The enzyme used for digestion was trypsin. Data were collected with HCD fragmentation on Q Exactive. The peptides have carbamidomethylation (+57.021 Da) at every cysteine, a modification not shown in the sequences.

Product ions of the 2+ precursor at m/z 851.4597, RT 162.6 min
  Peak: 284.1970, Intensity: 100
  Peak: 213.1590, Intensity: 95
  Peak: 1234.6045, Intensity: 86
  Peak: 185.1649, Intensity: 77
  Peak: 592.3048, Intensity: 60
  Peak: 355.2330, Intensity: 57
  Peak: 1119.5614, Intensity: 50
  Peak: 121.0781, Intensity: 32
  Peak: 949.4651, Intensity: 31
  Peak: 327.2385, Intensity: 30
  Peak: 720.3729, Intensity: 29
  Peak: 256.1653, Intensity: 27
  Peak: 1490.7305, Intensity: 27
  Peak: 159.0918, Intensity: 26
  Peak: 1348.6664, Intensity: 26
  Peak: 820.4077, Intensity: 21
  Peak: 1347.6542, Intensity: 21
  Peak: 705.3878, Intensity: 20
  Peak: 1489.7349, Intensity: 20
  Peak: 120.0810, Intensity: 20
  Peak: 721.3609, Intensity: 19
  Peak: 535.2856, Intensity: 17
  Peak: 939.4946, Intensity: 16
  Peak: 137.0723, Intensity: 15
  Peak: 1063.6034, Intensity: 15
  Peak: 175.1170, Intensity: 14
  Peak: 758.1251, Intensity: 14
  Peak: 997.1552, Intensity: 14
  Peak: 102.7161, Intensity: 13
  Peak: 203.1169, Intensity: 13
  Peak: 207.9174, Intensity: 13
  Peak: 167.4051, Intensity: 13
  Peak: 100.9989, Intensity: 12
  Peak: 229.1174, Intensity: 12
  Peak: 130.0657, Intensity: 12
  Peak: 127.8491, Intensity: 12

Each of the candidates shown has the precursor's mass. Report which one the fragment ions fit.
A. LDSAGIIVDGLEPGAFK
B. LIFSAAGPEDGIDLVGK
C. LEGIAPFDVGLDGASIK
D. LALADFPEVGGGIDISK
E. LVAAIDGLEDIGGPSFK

Best fit: E
The b and y ions that match come to 1 for A, 0 for B, 0 for C, 0 for D and 12 for E.

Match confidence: very high
Explained peaks:
- 120.0810: Imm-F
- 185.1649: a2
- 213.1590: b2
- 229.1174: int(ID)
- 256.1653: int(AAI)
- 284.1970: b3
- 327.2385: a4
- 355.2330: b4
- 535.2856: y5
- 592.3048: y6
- 705.3878: y7
- 820.4077: y8
- 949.4651: y9
- 1119.5614: y11
- 1234.6045: y12
- 1347.6542: y13
- 1348.6664: y13 iso1
- 1489.7349: y15
- 1490.7305: y15 iso1